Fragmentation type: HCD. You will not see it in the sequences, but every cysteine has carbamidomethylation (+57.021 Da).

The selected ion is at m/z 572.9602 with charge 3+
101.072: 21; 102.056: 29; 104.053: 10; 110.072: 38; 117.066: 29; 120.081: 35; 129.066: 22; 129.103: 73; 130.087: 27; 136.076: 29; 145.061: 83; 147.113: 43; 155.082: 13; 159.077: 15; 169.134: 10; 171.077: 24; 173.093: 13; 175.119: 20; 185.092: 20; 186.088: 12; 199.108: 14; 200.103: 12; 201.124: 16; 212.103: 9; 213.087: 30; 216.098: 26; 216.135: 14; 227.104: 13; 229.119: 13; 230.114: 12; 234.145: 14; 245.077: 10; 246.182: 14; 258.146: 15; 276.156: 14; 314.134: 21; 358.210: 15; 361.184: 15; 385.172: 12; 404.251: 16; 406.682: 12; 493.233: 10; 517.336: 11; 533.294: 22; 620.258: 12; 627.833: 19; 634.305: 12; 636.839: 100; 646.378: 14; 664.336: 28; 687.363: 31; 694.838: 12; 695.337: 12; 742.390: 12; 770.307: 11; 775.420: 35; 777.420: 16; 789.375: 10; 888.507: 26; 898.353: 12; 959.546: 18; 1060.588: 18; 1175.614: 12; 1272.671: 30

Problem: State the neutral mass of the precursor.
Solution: 1715.859 Da, the result of (m/z minus 1.00728) times 3.

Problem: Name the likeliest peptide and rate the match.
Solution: SGAGATPDTAIEEIKEK (very high, 99%)

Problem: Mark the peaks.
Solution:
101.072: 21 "int. GA-28"; 102.056: 29 "immonium E"; 104.053: 10 "unknown"; 110.072: 38 "unknown"; 117.066: 29 "a2"; 120.081: 35 "unknown"; 129.066: 22 "int. GA"; 129.103: 73 "y1-18"; 130.087: 27 "y1-17"; 136.076: 29 "unknown"; 145.061: 83 "b2"; 147.113: 43 "y1"; 155.082: 13 "int. AT-18"; 159.077: 15 "unknown"; 169.134: 10 "unknown"; 171.077: 24 "unknown"; 173.093: 13 "int. AT"; 175.119: 20 "unknown"; 185.092: 20 "int. PD-28"; 186.088: 12 "int. GAG"; 199.108: 14 "int. TP"; 200.103: 12 "int. AGA"; 201.124: 16 "unknown"; 212.103: 9 "int. GAT-18"; 213.087: 30 "int. PD"; 216.098: 26 "b3"; 216.135: 14 "unknown"; 227.104: 13 "unknown"; 229.119: 13 "unknown"; 230.114: 12 "int. GAT"; 234.145: 14 "unknown"; 245.077: 10 "unknown"; 246.182: 14 "unknown"; 258.146: 15 "y2-18"; 276.156: 14 "y2"; 314.134: 21 "int. TPD"; 358.210: 15 "unknown"; 361.184: 15 "unknown"; 385.172: 12 "int. ATPD"; 404.251: 16 "y3"; 406.682: 12 "unknown"; 493.233: 10 "unknown"; 517.336: 11 "y4"; 533.294: 22 "unknown"; 620.258: 12 "unknown"; 627.833: 19 "y11-18^2+"; 634.305: 12 "unknown"; 636.839: 100 "y11^2+"; 646.378: 14 "y5"; 664.336: 28 "unknown"; 687.363: 31 "y12^2+"; 694.838: 12 "unknown"; 695.337: 12 "unknown"; 742.390: 12 "y14-18^2+"; 770.307: 11 "unknown"; 775.420: 35 "y6"; 777.420: 16 "unknown"; 789.375: 10 "unknown"; 888.507: 26 "y7"; 898.353: 12 "unknown"; 959.546: 18 "y8"; 1060.588: 18 "y9"; 1175.614: 12 "y10"; 1272.671: 30 "y11"

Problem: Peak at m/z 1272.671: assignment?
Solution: What appears at m/z 1272.671 is y11, namely the last 11 residues (PDTAIEEIKEK), charge 1+.

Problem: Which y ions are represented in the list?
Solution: y1, y2, y3, y4, y5, y6, y7, y8, y9, y10, y11 and y12.

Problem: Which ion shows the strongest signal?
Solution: m/z 636.839 corresponds to y11^2+, i.e. the last 11 residues (PDTAIEEIKEK), charge 2+.

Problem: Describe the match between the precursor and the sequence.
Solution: Against the calculated m/z of 572.9599, the error is +0.6 ppm.